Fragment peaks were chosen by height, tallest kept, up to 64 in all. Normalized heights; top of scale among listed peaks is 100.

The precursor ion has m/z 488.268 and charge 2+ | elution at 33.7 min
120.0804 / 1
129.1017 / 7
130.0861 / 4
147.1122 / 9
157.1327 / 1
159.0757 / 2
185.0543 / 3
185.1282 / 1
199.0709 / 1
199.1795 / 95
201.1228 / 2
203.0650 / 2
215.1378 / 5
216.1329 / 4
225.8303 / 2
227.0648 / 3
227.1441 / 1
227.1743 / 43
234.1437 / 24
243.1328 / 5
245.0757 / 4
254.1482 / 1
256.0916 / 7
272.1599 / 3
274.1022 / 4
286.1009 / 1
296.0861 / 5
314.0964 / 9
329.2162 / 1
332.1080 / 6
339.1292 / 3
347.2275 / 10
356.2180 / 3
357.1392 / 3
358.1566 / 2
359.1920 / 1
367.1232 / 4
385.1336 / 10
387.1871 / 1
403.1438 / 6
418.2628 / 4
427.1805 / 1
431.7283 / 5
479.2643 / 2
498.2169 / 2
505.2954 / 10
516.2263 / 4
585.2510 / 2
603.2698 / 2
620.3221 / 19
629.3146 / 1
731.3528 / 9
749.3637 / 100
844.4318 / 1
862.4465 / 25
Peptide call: LLEDSALSK, probability 0.99
Modifications: none | Formula: C42H74N10O16 | Monoisotopic mass: 974.5284 Da | Share of listed intensity explained: 91% | From protein: SWI/SNF-related matrix-associated actin-dependent regulator of chromatin subfamily D member 1 (SMARCD1, Q96GM5) | Position in protein: 215-223 | Protein's organism: Homo sapiens | Order taken from the database: none
Explained peaks:
120.0804 / 1 unknown
129.1017 / 7 y1-H2O+
130.0861 / 4 y1-NH3+
147.1122 / 9 y1+
157.1327 / 1 int(AL-CO)
159.0757 / 2 int(SA)
185.0543 / 3 int(DS-H2O)
185.1282 / 1 int(AL)
199.0709 / 1 unknown
199.1795 / 95 a2+
201.1228 / 2 y4-NH3++
203.0650 / 2 int(DS)
215.1378 / 5 int(LE-CO)
216.1329 / 4 y2-H2O+
225.8303 / 2 unknown
227.0648 / 3 int(ED-H2O)
227.1441 / 1 unknown
227.1743 / 43 b2+
234.1437 / 24 y2+
243.1328 / 5 int(LE)
245.0757 / 4 int(ED)
254.1482 / 1 int(SAL-H2O)
256.0916 / 7 int(DSA-H2O)
272.1599 / 3 int(SAL)
274.1022 / 4 int(DSA)
286.1009 / 1 unknown
296.0861 / 5 unknown
314.0964 / 9 int(EDS-H2O)
329.2162 / 1 y3-H2O+
332.1080 / 6 int(EDS)
339.1292 / 3 unknown
347.2275 / 10 y3+
356.2180 / 3 b3+
357.1392 / 3 unknown
358.1566 / 2 int(LED)
359.1920 / 1 int(SALS)
367.1232 / 4 unknown
385.1336 / 10 unknown
387.1871 / 1 int(DSAL)
403.1438 / 6 int(EDSA)
418.2628 / 4 y4+
427.1805 / 1 unknown
431.7283 / 5 y8++
479.2643 / 2 prec-H2O++
498.2169 / 2 unknown
505.2954 / 10 y5+
516.2263 / 4 unknown
585.2510 / 2 unknown
603.2698 / 2 unknown
620.3221 / 19 y6+
629.3146 / 1 b6+
731.3528 / 9 y7-H2O+
749.3637 / 100 y7+
844.4318 / 1 y8-H2O+
862.4465 / 25 y8+

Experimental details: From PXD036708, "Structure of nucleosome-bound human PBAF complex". Taxonomy: Homo sapiens. The sample: strain: Expi293F; material: purified recombinant PBAF complex bound to acetylated nucleosome; treatment: DSS cross-linking with ADP-BeF3. Proteins were cut into peptides with trypsin. The instrument in this experiment was Q Exactive; ions were fragmented by HCD.